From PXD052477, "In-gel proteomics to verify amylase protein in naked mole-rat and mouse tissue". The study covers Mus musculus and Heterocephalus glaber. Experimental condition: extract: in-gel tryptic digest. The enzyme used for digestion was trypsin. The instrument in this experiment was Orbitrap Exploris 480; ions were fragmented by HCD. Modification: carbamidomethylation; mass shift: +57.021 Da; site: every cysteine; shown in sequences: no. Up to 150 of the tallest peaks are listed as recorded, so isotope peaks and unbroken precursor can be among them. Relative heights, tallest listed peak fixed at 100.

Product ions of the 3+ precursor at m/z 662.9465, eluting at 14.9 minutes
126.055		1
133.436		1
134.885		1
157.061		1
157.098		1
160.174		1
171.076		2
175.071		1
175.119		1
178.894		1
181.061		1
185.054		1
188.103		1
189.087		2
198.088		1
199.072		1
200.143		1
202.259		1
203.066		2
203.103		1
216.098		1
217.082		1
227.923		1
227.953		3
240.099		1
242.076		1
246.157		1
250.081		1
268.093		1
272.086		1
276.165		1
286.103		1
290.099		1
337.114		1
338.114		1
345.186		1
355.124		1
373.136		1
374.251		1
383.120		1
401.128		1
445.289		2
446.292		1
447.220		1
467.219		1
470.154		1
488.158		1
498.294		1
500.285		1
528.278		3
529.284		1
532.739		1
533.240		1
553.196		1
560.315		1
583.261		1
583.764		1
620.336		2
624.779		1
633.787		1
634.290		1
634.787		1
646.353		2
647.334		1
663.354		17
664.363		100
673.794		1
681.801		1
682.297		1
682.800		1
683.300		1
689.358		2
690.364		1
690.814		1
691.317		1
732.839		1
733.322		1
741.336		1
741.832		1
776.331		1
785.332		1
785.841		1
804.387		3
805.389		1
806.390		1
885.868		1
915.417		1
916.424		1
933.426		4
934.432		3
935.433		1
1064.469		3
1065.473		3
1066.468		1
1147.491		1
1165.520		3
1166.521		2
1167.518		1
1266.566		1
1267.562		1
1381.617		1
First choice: ESSDSTNTTMEDEDAKAR [0.99]
PTMs: none
Share of listed intensity explained: 30%
Protein: calcium/calmodulin-dependent protein kinase (CAMK2B, A0A0P6JUM5)
Protein's organism: Heterocephalus glaber
Stretches of unproven order: E1-S2, S3-S5
Peak assignments: 157.061 [internal-SS-H2O]; 175.071 [internal-SS]; 175.119 [y1]; 188.103 [internal-TN-CO]; 189.087 [a2]; 198.088 [internal-TN-H2O]; 199.072 [b2-H2O]; 203.066 [internal-SD]; 203.103 [internal-TT]; 216.098 [internal-TN]; 217.082 [b2]; 246.157 [y2]; 272.086 [internal-SSD-H2O]; 286.103 [b3-H2O]; 290.099 [internal-SSD]; 345.186 [y6(2+)]; 374.251 [y3]; 401.128 [b4-H2O]; 445.289 [y4]; 446.292 [y4 iso1]; 467.219 [y8(2+)]; 488.158 [b5-H2O]; 532.739 [y9(2+)]; 533.240 [y9(2+) iso1]; 560.315 [y5]; 583.261 [y10(2+)]; 583.764 [y10(2+) iso1]; 624.779 [y11-H2O(2+)]; 633.787 [y11(2+)]; 634.290 [y11(2+) iso1]; 634.787 [y11(2+) iso2]; 681.801 [y12-H2O(2+)]; 682.297 [y12-NH3(2+)]; 682.800 [y12-NH3(2+) iso1]; 683.300 [y12-NH3(2+) iso2]; 689.358 [y6]; 690.364 [y6 iso1]; 690.814 [y12(2+)]; 741.336 [y13(2+)]; 776.331 [y14-NH3(2+)]; 804.387 [y7]; 805.389 [y7 iso1]; 806.390 [y7 iso2]; 885.868 [y16(2+)]; 915.417 [y8-H2O]; 916.424 [y8-H2O iso1]; 933.426 [y8]; 934.432 [y8 iso1]; 935.433 [y8 iso2]; 1064.469 [y9]; 1065.473 [y9 iso1]; 1066.468 [y9 iso2]; 1165.520 [y10]; 1166.521 [y10 iso1]; 1167.518 [y10 iso2]; 1266.566 [y11]; 1267.562 [y11 iso1]